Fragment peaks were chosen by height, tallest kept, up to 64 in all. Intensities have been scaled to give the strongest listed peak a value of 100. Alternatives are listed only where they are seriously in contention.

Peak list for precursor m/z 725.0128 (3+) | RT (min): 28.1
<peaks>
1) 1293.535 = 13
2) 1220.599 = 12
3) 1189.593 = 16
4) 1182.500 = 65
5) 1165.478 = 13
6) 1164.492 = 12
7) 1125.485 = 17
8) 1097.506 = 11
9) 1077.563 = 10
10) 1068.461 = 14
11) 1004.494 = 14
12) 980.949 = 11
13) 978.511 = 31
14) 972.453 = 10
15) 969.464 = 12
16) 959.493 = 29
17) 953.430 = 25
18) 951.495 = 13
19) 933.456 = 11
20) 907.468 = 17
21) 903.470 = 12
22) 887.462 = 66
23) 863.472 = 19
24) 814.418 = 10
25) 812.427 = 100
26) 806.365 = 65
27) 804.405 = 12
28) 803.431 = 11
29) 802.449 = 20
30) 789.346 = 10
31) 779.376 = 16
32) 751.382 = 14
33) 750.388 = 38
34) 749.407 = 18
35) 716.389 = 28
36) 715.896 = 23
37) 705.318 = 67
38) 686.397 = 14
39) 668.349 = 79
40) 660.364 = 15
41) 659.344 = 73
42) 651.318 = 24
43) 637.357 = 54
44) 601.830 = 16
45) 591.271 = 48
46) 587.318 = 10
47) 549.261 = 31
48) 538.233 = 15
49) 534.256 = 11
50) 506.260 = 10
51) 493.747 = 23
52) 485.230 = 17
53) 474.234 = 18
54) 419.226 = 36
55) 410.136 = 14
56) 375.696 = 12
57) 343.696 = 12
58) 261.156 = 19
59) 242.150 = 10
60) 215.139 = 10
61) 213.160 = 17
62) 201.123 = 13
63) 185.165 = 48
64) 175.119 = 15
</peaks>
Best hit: VIKDFM(ox)IQGGDFTNGDGTGGK
ID confidence: 0.99
Lower-ranked matches: -
Modifications: oxidation on M6
Chemical formula: C93H145N25O33S
Calculated monoisotopic mass: 2172.0157 Da
Precursor error: +0.4 ppm
Bonds covered: 13 of 20
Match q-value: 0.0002
Protein match: peptidylprolyl isomerase (pdam_00014048, A0A3M6TUJ7)
Position in protein: 80-100
Order not fixed by the main ion series: V1-I2, K3-M6, G17-T18, G19-K21
Labelled peaks: y8 (705.318); y9 (806.365); y13 (1182.500); a2 (185.165); y7 (591.271); b6 (750.388); y5 (419.226); y10 (953.430); b7 (863.472); y3 (261.156); y12 (1125.485); b2 (213.160); int KDFM(ox) (538.233); int DFM(ox) (410.136); y11 (1068.461); y13-NH3 (1165.478); y14-NH3 (1293.535); b6(2+) (375.696); y13-H2O (1164.492); b11 (1220.599); y6 (534.256); y19(2+) (980.949); y9-NH3 (789.346)

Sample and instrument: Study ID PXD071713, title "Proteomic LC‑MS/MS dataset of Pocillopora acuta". The biological source of the sample is Pocillopora acuta. Conditions of this sample: material: whole larvae (pool of 10); time: planula larva. Digestion protease: trypsin. The measurements used Q Exactive HF as the mass spectrometer and HCD for fragmentation.